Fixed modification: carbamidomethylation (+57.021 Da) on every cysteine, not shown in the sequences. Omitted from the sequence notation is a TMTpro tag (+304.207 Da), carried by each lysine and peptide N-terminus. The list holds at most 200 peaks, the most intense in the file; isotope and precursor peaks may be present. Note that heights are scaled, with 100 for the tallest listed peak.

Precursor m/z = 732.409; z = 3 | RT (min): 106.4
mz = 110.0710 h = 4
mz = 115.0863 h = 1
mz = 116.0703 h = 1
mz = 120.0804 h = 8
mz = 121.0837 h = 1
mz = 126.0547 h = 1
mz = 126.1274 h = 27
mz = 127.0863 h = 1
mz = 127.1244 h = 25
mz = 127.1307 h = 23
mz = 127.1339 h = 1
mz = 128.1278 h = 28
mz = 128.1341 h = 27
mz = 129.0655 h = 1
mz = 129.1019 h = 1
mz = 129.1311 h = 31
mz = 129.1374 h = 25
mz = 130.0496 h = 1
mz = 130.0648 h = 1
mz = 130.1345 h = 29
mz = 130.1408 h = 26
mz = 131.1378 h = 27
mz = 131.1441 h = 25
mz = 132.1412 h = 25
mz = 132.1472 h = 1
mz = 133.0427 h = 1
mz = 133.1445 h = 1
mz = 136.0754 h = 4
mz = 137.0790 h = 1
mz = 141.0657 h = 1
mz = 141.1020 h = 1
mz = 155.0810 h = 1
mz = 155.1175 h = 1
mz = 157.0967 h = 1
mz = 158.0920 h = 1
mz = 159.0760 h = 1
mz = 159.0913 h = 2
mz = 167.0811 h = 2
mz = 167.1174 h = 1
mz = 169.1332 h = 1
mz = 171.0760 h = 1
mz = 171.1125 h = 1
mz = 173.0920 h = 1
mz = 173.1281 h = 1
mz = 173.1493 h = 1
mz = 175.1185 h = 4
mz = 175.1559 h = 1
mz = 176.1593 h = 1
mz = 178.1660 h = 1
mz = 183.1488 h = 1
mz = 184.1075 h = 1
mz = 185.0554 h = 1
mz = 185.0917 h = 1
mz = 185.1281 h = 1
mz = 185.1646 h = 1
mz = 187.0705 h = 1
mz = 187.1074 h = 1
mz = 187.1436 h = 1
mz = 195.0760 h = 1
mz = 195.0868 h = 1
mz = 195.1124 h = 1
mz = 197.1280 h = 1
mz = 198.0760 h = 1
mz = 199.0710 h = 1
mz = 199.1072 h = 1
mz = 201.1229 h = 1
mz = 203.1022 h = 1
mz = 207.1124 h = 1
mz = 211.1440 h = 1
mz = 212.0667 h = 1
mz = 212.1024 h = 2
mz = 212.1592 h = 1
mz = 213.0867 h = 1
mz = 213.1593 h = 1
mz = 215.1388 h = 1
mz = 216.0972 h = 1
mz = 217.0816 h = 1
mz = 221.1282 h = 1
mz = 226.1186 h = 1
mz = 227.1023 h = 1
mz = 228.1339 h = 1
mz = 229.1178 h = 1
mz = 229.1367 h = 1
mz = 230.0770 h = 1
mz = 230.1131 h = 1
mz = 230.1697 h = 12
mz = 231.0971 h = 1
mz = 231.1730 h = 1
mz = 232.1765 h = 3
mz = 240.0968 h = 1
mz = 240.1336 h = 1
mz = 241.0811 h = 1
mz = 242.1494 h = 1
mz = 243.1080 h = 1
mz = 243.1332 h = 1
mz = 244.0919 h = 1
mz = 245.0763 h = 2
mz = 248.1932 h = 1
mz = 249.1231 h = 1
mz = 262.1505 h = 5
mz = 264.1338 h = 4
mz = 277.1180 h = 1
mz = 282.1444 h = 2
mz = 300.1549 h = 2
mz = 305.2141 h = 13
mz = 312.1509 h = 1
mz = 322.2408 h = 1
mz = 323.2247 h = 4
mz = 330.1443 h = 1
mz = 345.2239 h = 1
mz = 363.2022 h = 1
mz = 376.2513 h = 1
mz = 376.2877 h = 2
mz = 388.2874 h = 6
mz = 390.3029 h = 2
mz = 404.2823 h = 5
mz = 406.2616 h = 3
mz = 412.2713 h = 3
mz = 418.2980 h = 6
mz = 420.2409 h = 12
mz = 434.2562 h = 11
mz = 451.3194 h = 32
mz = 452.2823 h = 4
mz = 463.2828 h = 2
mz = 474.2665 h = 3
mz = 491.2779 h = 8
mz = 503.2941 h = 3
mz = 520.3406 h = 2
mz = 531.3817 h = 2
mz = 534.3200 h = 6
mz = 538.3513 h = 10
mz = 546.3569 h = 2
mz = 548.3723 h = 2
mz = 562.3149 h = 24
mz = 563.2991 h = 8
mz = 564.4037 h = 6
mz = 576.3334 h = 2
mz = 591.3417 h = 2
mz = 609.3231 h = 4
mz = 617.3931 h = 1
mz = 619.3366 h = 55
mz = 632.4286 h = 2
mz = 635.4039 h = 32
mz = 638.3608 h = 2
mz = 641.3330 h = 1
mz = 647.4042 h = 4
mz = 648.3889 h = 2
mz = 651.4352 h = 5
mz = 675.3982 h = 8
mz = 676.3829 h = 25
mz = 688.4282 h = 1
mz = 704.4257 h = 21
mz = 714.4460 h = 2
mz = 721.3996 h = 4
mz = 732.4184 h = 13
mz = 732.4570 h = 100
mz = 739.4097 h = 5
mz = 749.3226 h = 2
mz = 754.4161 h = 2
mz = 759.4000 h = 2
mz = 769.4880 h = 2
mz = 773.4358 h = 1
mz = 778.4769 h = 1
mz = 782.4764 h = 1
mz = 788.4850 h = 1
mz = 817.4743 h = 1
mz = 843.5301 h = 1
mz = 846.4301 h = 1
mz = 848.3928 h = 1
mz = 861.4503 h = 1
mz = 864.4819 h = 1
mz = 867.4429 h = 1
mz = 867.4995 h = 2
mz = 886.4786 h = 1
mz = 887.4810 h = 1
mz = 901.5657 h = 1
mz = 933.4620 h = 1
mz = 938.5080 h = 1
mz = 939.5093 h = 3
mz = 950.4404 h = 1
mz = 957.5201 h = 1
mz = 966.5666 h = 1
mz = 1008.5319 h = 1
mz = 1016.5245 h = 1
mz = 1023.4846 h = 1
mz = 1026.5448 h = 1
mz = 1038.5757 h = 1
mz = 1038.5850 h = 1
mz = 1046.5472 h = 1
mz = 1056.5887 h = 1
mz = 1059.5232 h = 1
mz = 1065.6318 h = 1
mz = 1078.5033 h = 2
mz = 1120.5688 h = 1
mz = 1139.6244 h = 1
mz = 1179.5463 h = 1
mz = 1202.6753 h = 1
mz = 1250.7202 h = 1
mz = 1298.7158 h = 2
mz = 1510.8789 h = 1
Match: EELPPSVLDEMSLK
Assignment confidence: very strong, 99%
Other candidates: none in contention
Mods: only the fixed ones
Chemical formula: C85[13C]14H165N17[15N]4O31S
Calculated monoisotopic mass: 2194.2052 Da
Explained intensity: 47%
Backbone bonds with an ion: 11 of 13
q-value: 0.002
Taxon: Mus musculus
Explained peaks: 126.1274 = reporter ion, 127.1244 = reporter ion, 127.1307 = reporter ion, 127.1339 = reporter ion, 128.1278 = reporter ion, 128.1341 = reporter ion, 129.1311 = reporter ion, 129.1374 = reporter ion, 130.1345 = reporter ion, 130.1408 = reporter ion, 131.1378 = reporter ion, 131.1441 = reporter ion, 132.1412 = reporter ion, 132.1472 = reporter ion, 133.1445 = reporter ion, 264.1338 = PPS-H2O internal, 282.1444 = PPS internal, 305.2141 = intact tag, 406.2616 = a1, 434.2562 = b1, 451.3194 = y1, 563.2991 = b2, 564.4037 = y2, 609.3231 = PPSVLD internal, 648.3889 = a3, 651.4352 = y3, 676.3829 = b3, 773.4358 = b4, 782.4764 = y4, 939.5093 = b6-H2O, 957.5201 = b6, 1008.5319 = y6-H2O, 1026.5448 = y6, 1038.5850 = b7-H2O, 1056.5887 = b7, 1139.6244 = y7

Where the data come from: The sample was obtained from Mus musculus. Conditions of this sample: material: chondrocytes; extract: total protein (unenriched); fraction: 10. Proteins were digested with trypsin. Analysis was carried out on Orbitrap Fusion Lumos.